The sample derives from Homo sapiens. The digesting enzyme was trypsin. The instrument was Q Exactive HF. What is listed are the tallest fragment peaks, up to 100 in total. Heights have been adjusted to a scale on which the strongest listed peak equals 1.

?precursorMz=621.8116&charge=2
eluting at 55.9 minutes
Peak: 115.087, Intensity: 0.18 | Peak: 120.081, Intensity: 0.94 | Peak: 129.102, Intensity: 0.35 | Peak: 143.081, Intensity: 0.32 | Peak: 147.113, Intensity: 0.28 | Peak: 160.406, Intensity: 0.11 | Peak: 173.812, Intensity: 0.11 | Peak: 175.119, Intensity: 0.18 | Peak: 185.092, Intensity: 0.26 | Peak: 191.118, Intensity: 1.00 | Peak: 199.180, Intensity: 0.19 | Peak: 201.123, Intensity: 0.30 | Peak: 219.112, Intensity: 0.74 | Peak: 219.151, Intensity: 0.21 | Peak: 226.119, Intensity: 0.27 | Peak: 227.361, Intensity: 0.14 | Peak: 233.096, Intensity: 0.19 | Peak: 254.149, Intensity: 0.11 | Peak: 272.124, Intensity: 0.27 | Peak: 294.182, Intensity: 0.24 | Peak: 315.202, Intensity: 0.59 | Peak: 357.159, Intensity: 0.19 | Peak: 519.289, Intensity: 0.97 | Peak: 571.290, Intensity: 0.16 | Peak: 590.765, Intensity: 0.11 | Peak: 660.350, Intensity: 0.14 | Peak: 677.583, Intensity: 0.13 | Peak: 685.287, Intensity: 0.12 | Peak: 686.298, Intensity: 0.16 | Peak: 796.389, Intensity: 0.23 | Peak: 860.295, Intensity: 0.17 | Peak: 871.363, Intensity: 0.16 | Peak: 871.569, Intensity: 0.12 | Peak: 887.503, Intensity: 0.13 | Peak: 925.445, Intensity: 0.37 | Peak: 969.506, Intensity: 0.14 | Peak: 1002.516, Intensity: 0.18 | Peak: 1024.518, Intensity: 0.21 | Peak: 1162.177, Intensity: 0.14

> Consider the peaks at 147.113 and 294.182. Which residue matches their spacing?
That is a gap of 147.069, so it matches phenylalanine (F) (residue mass 147.068).

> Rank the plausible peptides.
1) AFVENYPQFK (prob. 99%)

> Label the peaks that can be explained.
y1+ = 147.113; y2+ = 294.182; y4+ = 519.289; y6+ = 796.389; y7+ = 925.445; y8+ = 1024.518; b2+ = 219.112; y1-H2O+ = 129.102; a2+ = 191.118; int(PQ) = 226.119; imm. F = 120.081